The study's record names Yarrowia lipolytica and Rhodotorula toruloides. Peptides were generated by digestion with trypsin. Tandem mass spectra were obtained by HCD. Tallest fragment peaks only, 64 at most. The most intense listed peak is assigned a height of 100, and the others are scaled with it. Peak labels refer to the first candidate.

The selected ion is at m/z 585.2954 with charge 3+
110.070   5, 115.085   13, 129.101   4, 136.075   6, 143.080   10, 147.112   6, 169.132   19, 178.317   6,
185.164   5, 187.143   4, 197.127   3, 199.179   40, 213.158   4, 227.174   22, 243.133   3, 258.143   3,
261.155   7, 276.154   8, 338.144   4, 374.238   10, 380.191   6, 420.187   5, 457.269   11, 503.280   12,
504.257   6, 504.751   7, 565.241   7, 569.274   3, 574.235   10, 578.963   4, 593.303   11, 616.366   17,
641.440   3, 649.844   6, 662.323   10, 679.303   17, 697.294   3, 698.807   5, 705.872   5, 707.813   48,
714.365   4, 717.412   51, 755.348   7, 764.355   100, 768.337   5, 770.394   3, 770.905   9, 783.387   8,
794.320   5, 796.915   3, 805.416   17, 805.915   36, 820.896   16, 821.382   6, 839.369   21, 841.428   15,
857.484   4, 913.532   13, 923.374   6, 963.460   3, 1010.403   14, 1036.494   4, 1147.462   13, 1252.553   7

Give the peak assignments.
y1 +K	147.112
y2 +E	276.154
y5 +SSD	565.241
y8 +GWD	923.374
y9 +S	1010.403
y10 +H	1147.462
y10(2+)	574.235
y12(2+) +PI	679.303
y13(2+) +G	707.813
y14(2+) +L	764.355
y15(2+) +L	820.896
b2 +LL	227.174
y1-H2O	129.101
y2-H2O	258.143
y13-H2O(2+)	698.807
y14-H2O(2+)	755.348
a2	199.179
imm(H)	110.070

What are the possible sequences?
LLLGPIHSGWDSSDEK
P(correct): 0.99

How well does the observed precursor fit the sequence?
A theoretical m/z of 585.2967 puts the error at -2.2 ppm.

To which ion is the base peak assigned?
m/z 764.355: y14(2+), the last 14 residues (LGPIHSGWDSSDEK), charge 2+.